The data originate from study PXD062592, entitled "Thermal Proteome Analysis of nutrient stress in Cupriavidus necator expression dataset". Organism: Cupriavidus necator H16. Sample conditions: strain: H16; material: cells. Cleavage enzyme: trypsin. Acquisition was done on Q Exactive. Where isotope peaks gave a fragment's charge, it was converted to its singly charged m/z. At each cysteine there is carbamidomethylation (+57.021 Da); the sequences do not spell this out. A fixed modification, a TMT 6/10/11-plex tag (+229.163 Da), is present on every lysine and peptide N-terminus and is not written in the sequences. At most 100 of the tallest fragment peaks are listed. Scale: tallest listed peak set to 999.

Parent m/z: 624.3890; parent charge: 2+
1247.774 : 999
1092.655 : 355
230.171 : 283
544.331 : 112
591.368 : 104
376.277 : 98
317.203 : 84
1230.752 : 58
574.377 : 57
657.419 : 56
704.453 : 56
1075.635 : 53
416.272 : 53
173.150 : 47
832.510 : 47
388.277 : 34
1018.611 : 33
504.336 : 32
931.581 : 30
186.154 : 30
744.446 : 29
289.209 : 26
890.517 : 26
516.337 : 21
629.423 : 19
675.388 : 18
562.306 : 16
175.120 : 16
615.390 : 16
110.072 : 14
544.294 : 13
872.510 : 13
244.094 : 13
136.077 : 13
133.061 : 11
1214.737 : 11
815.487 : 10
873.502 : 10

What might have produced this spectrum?
SVQISQK (99%)

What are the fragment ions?
1247.774 precursor | 230.171 intact tag | 544.331 b3 | 591.368 y3 | 376.277 y1 | 317.203 b1 | 657.419 b4 | 704.453 y4 | 416.272 b2 | 832.510 y5 | 388.277 a2 | 504.336 y2 | 931.581 y6 | 744.446 b5 | 289.209 a1 | 516.337 a3 | 629.423 a4 | 615.390 precursor-H2O 2+ | 872.510 b6 | 815.487 y5-NH3

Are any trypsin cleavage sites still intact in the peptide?
It has none.

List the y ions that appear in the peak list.
y1, y2, y3, y4, y5 and y6.